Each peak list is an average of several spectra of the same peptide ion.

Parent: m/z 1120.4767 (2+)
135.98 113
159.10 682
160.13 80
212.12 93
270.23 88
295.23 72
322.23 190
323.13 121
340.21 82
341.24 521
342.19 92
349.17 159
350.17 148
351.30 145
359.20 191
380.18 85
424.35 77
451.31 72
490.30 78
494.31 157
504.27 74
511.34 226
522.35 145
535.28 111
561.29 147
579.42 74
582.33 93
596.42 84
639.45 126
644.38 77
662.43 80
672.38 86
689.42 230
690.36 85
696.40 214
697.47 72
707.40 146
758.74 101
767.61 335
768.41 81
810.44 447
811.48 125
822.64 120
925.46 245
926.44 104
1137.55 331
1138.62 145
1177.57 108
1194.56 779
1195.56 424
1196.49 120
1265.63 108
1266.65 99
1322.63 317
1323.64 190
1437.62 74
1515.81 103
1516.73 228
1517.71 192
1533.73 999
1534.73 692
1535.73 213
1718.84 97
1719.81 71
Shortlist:
- ATWYGQPNGAGPDDNGGAC[Carbamidomethyl]GFK: near certain
Theoretical neutral mass: 2238.9389 Da
Matched intensity: 76%
Cleavages seen: 15 of 21
Stretches of unproven order: A1-W3, P7-N8, P12-D13, G20-K22
Explained peaks: 351.30: y3, 511.34: y4, 582.33: y5, 639.45: y6, 696.40: y7, 810.44: y8, 925.46: y9, 1137.55: y11, 1194.56: y12, 1265.63: y13, 1322.63: y14, 1533.73: y16, 767.61: y16^2+, 1718.84: y18, 359.20: b3, 522.35: b4, 579.42: b5, 707.40: b6, 1177.57: y12-NH3, 822.64: y17-H2O^2+, 341.24: b3-H2O, 504.27: b4-H2O, 561.29: b5-H2O, 689.42: b6-H2O, 494.31: a4 or y4-NH3, 1516.73: y16-NH3 or a15, 159.10: immonium W, 697.47: y7 13C, 811.48: y8 13C, 926.44: y9 13C, 1138.62: y11 13C, 1195.56: y12 13C, 1266.65: y13 13C, 1323.64: y14 13C, 1534.73: y16 13C, 1719.81: y18 13C

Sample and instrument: Source species: Zea mays. Which fragmentation method? HCD. Low-resolution MS/MS; allow 0.5 m/z on fragment masses.